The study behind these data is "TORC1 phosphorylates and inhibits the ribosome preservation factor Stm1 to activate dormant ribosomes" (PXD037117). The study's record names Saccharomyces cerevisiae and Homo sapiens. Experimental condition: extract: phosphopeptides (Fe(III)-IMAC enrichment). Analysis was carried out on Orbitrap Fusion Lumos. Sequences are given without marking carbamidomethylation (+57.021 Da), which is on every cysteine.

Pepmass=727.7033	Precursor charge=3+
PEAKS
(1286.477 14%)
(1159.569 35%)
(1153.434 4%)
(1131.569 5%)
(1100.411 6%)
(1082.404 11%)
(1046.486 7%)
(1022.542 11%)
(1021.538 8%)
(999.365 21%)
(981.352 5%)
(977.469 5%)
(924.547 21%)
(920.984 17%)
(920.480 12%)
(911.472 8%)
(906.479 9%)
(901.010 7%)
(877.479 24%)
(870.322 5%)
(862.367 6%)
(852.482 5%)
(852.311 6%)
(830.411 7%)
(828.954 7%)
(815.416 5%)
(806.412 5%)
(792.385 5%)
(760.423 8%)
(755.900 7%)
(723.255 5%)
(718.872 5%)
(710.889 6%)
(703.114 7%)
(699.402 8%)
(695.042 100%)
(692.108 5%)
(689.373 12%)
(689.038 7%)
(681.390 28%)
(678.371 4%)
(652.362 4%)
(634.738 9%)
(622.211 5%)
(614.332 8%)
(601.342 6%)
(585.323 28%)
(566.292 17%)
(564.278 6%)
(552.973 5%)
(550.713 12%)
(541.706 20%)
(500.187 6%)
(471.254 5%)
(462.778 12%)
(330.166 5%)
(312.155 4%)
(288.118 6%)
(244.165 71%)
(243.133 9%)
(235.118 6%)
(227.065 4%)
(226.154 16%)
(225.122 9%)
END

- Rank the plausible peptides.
  [Acetyl]-SLSPHVENAS[Phospho]IPKGSTPIPK
Confidence: confident, 99%

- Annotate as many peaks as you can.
  225.12: b2-H2O
226.15: y2-H2O
235.12: PH internal
243.13: b2
244.17: y2
312.16: b3-H2O
330.17: b3
462.78: y9(2+)
471.25: PKGST internal
564.28: b5
681.39: y7-H2O
695.04: prec-H3PO4(3+)
699.40: y7
710.89: y14-H3PO4(2+)
760.42: y15-H3PO4(2+)
792.39: b7
815.42: b16-H3PO4(2+)
828.95: y16-H3PO4(2+)
877.48: y17-H3PO4(2+)
920.48: b18-H3PO4(2+)
920.98: b18-H3PO4(2+) M+1
924.55: y9
977.47: b9
1046.49: b10-H3PO4
1159.57: b11-H3PO4